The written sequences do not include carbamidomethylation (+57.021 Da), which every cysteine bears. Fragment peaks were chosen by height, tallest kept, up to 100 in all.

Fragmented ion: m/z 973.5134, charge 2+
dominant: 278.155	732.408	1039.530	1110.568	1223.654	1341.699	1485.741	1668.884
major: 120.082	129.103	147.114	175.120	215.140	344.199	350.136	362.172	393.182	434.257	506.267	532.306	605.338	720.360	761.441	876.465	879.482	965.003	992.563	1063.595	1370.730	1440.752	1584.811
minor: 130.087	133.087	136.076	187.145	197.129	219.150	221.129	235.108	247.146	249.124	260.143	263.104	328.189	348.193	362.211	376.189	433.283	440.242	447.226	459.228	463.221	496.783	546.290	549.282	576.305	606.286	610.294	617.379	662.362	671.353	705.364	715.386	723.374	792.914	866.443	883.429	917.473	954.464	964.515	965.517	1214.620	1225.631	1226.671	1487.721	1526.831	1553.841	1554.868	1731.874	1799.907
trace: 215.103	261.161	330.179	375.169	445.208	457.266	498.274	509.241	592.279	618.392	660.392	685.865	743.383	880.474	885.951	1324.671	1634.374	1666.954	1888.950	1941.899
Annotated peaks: 175.120 y1 +R, 434.257 y3 +MK, 549.282 y4 +D, 662.362 y5 +L, 761.441 y6 +V, 876.465 y7 +D, 1039.530 y8 +Y, 1110.568 y9 +A, 1223.654 y10 +L, 1370.730 y11 +F, 685.865 y11(2+), 1485.741 y12 +D, 743.383 y12(2+), 1584.811 y13 +V, 792.914 y13(2+), 1731.874 y14 +F, 866.443 y14(2+), 215.140 b2 +IT, 362.211 b3 +F, 576.305 b5 +VD, 723.374 b6 +F, 197.129 b2-18, 344.199 b3-18, 705.364 b6-18, 187.145 a2, 964.515 precursor-18(2+), 965.003 precursor-17(2+), 215.103 internal VD, 219.150 internal FV-28, 221.129 internal TF-28, 235.108 internal AY, 247.146 internal FV, 249.124 internal TF, 260.143 internal MK, 261.161 internal FL, 263.104 internal DF, 328.189 internal DVL, 348.193 internal TFV, 350.136 internal AYD, 362.172 internal FVD, 375.169 internal DMK, 376.189 internal DFL, 447.226 internal DFLA, 459.228 internal VLDM, 463.221 internal TFVD, 509.241 internal FVDF, 120.082 immonium F, 136.076 immonium Y
Top hit: ITFVDFLAYDVLDMKR
ID confidence: 0.99
Not ruled out: nothing close
Modified residues: none
Formula: C91H140N20O25S
Theoretical neutral mass: 1945.0019 Da
Precursor mass error: +5.3 ppm
Intensity explained: 51%
Backbone bonds with an ion: 13 of 15
From protein: Glutathione S-transferase Mu 5 (GSTM5, P46439)
Order not fixed by the main ion series: I1-T2, M14-K15

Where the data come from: Sample: Homo sapiens. Proteins were digested with trypsin. Peptides were fragmented with HCD.